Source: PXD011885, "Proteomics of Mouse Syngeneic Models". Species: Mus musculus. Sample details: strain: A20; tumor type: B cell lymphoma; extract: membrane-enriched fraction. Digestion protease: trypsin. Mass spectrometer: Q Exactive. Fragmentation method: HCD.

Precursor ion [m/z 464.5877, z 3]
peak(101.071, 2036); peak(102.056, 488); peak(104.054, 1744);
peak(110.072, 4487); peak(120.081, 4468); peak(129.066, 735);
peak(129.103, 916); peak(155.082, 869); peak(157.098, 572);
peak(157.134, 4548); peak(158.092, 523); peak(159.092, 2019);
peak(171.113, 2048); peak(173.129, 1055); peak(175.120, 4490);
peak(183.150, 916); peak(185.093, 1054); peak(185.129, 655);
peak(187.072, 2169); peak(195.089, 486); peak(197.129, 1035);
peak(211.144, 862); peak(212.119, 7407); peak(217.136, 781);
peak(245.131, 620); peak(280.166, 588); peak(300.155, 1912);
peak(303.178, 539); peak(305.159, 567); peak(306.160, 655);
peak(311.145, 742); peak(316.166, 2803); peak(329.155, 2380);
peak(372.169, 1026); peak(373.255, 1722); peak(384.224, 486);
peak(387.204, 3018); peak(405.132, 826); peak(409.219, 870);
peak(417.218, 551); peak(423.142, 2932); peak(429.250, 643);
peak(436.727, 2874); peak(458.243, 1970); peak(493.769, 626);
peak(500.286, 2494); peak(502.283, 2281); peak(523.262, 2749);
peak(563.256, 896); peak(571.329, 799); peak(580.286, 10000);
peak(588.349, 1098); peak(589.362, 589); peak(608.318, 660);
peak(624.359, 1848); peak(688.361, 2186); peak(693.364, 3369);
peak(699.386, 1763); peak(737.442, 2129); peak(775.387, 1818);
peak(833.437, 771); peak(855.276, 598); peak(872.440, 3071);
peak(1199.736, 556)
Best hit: LPFAAAQIGNSFR
Estimated probability: 0.99
PTMs: none
Mass error: +4.0 ppm
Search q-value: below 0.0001
Observed mass: 1390.741 Da
Assigned peaks:
175.120	y1
409.219	y3
523.262	y4
580.286	y5
693.364	y6
211.144	b2
429.250	b4
500.286	b5
571.329	b6
699.386	b7
158.092	y1-17
305.159	y2-17
563.256	y5-17
183.150	a2
316.166	int. PFA
384.224	int. AAQI
387.204	int. PFAA
458.243	int. PFAAA
101.071	immonium Q
120.081	immonium F